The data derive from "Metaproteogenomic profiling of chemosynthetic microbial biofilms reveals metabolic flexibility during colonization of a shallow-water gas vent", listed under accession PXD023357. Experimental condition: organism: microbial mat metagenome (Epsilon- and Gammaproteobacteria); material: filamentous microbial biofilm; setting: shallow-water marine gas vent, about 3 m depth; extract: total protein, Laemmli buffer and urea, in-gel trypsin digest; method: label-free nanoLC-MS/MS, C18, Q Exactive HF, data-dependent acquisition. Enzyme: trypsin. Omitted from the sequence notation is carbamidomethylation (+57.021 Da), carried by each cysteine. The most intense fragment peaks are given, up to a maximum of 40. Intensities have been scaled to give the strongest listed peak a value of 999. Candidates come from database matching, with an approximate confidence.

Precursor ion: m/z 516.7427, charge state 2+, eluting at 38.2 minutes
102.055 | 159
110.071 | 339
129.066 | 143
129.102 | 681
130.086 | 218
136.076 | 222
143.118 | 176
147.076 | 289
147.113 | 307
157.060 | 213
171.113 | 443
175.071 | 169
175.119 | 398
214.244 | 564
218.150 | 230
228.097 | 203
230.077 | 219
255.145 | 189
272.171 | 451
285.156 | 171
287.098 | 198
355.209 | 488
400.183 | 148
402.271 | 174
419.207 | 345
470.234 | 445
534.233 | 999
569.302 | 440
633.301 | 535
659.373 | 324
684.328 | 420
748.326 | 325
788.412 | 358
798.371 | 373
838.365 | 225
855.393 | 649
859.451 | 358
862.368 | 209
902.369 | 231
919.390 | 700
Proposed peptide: LGNDVDM[+15.9949]PR (99%)
Modifications: oxidation on M7
Molecular formula: C41H69N13O16S
Theoretical neutral mass: 1031.4706 Da
Precursor error: +0.2 ppm
Intensity explained: 61%
Bond coverage: 8 of 8
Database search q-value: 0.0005
Residues whose order the peaks leave open: none
Peak identities: a2 143.118, b2 171.113, y1 175.119, y2-NH3 255.145, y2 272.171, b3 285.156, int GND 287.098, y3-CH4SO 355.209, b4 400.183, y3 419.207, y4-CH4SO 470.234, y4 534.233, y5-CH4SO 569.302, y5 633.301, y6-CH4SO 684.328, y6 748.326, y7-CH4SO 798.371, y8-CH4SO 855.393, y7 862.368, y8-NH3 902.369, y8 919.390